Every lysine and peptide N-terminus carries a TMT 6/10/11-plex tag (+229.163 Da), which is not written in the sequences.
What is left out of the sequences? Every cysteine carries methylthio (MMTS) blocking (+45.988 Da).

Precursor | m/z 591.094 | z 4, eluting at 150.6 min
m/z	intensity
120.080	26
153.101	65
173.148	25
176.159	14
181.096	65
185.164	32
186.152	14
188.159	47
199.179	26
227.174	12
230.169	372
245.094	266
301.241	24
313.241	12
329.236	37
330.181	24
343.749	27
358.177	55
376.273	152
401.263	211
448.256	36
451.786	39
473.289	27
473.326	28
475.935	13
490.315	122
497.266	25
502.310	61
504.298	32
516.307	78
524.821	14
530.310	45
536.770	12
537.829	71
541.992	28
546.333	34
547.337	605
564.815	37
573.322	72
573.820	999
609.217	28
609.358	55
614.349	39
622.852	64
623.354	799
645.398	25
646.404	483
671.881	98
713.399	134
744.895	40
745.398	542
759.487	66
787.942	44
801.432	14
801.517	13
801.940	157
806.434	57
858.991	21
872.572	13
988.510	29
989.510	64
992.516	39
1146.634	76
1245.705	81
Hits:
1. VKDTEDVPM[Oxidation]ILVGNK	very high
Mods: oxidation on M9
Elemental formula: C96[13C]12H184N21[15N]3O31S
Theoretical neutral mass: 2360.3594 Da
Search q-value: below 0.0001
Stretches of unproven order: none
Fragment assignments:
| m/z | ion |
|---|---|
| 199.179 | internal-IL-CO |
| 227.174 | internal-IL |
| 230.169 | whole tag |
| 245.094 | internal-PM[Oxidation] |
| 301.241 | a1 |
| 329.236 | b1 |
| 343.749 | b2++ |
| 358.177 | internal-PM[Oxidation]I |
| 376.273 | y1 |
| 401.263 | b3++ |
| 451.786 | b4++ |
| 473.289 | y2-NH3 |
| 490.315 | y2 |
| 516.307 | b5++ |
| 530.310 | y3-NH3 |
| 547.337 | y3 |
| 564.815 | b6-H2O++ |
| 573.820 | b6++ |
| 614.349 | b7-H2O++ |
| 623.354 | b7++ |
| 646.404 | y4 |
| 671.881 | b8++ |
| 745.398 | b9++ |
| 759.487 | y5 |
| 801.517 | b3 |
| 801.940 | b10++ |
| 872.572 | y6 |
| 1146.634 | b6 |
| 1245.705 | b7 |

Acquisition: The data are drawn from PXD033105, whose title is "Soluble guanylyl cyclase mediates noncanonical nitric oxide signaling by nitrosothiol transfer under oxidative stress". The study covers Mus musculus and Rattus norvegicus. The digest was prepared with trypsin. The spectra were recorded on Q Exactive HF.